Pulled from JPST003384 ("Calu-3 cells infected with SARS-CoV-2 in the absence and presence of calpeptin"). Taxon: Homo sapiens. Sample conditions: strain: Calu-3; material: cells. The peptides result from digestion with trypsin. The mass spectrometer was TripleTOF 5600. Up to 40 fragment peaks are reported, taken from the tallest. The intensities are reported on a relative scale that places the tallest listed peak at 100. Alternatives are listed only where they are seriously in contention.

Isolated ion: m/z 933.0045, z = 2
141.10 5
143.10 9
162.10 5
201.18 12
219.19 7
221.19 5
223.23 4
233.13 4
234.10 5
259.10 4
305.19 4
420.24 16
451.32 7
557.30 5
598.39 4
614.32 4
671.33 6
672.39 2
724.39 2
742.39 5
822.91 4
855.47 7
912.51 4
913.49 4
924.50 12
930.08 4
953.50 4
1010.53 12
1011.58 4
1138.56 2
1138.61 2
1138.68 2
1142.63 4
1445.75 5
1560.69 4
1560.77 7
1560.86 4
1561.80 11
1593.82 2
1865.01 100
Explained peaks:
y1: 451.32
y2: 598.39
y6: 1010.53
y11: 1445.75
b1: 420.24
b2: 557.30
b3: 614.32
b4: 671.33
b5: 742.39
b6: 855.47
precursor-NH3 2+: 924.50
precursor: 1865.01
Sequence: [iTRAQ8plex]-DHGGALGPEEFK[iTRAQ8plex]
Confidence in the match: very strong, 98%
Lower-ranked matches: none
Formula: C69[13C]14H129N21[15N]2O25 | Precursor mass error: +0.2 ppm | Bond coverage: 8 of 11 | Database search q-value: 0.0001 | From protein: Alpha-actinin-4 (ACTN4, O43707) | Location: 780-791 | Taxon: Homo sapiens